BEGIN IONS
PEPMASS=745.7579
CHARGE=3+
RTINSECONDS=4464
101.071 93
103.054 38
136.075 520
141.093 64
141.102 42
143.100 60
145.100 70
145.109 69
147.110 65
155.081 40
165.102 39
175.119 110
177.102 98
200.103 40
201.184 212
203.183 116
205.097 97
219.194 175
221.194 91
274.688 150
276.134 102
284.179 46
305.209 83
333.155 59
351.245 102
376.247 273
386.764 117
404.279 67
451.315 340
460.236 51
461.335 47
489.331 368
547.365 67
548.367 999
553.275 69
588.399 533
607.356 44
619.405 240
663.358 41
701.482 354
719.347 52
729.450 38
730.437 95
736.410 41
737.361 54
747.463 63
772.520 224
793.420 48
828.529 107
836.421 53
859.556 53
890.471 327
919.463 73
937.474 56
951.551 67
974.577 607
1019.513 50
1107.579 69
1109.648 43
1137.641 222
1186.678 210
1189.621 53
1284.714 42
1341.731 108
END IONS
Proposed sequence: [iTRAQ8plex]-AIVLASDYFGFQAPK[iTRAQ8plex]
Reliability: confident
Calculated monoisotopic mass: 2234.2561 Da | Matched intensity: 67% | Bond coverage: 14 of 14 | Precursor neutral mass: 2234.252 Da | Order not shown by the fragments: none
Fragment ions:
ion	m/z
y1+	451.315
y2+	548.367
y2++	274.688
y3+	619.405
y4+	747.463
y6+	951.551
b1+	376.247
b2+	489.331
b3+	588.399
b4+	701.482
b5+	772.520
b6+	859.556
b7+	974.577
b8+	1137.641
b9+	1284.714
b10+	1341.731
y4-H2O+	729.450
y4-NH3+	730.437
a2+	461.335
a8+	1109.648
internal FG-CO	177.102
internal QA	200.103
internal FG	205.097
internal FQ	276.134
internal GFQ	333.155
immonium Q	101.071
immonium Y	136.075
tag ion	305.209

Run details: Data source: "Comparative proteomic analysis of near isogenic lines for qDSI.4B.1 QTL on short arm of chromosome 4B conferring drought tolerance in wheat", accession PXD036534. The material is from Triticum aestivum. Flag leaf protein extracted in SDS buffer, chloroform/methanol precipitated, trypsin digested, reduced/alkylated (TCEP/MMTS), iTRAQ 8-plex labelled and pooled; high-pH C18 fractionation into 12 fractions; nanoLC C18 on Q Exactive HF, data-dependent MS/MS. Sample details: strain: near-isogenic line pair qDSI.4B.1-8; material: flag leaf; time: 7 days after anthesis; fraction: 8. The sample was digested using trypsin. MS used: Q Exactive HF.